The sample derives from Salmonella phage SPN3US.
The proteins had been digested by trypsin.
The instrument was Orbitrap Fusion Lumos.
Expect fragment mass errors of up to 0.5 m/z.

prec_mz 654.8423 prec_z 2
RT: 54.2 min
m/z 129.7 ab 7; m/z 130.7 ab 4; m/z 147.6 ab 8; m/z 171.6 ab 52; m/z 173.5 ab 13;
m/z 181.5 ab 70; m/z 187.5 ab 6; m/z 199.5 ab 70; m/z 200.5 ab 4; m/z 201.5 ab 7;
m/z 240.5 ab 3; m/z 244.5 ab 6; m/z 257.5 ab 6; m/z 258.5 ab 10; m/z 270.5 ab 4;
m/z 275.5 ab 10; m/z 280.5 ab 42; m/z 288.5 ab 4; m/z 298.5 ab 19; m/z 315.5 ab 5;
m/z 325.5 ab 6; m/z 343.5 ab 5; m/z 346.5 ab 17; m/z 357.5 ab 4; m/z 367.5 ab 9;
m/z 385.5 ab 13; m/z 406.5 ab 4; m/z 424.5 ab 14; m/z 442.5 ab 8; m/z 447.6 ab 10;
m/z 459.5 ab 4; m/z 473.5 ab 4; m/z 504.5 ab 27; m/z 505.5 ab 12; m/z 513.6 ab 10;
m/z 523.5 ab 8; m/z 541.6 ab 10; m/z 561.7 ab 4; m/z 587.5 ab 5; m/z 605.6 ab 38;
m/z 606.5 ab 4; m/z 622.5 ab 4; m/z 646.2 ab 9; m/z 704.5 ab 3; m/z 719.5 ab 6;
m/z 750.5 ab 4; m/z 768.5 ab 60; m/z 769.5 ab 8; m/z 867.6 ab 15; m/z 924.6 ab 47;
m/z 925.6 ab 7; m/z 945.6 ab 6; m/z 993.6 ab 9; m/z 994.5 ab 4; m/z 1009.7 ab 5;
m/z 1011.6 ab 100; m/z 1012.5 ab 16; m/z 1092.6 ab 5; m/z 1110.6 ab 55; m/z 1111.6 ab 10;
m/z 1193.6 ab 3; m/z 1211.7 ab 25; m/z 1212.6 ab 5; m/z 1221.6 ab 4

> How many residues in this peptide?
It contains 13 residues.

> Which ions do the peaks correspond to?
y1 147.6 | a2 171.6 | b2-H2O 181.5 | b2 199.5 | y2-H2O 257.5 | y2-NH3 258.5 | a3 270.5 | y2 275.5 | b3-H2O 280.5 | b3 298.5 | y3 346.5 | a4 357.5 | b4-H2O 367.5 | b4 385.5 | b5-H2O 424.5 | b5 442.5 | y4 447.6 | y5 504.5 | y5+i 505.5 | a6 513.6 | b6-H2O 523.5 | b6 541.6 | y6-H2O 587.5 | y6 605.6 | precursor-H2O(2+) 646.2 | b7 704.5 | y7-H2O 750.5 | y7 768.5 | y7+i 769.5 | y8 867.6 | y9 924.6 | y9+i 925.6 | b10-H2O 945.6 | y10-H2O 993.6 | y10-H2O+i 994.5 | y10 1011.6 | y10+i 1012.5 | y11 1110.6 | y11+i 1111.6 | y12 1211.7 | y12+i 1212.6

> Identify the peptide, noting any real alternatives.
  PTVSGVYTGTAQK 99%

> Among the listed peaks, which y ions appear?
y1, y2, y3, y4, y5, y6, y7, y8, y9, y10, y11 and y12.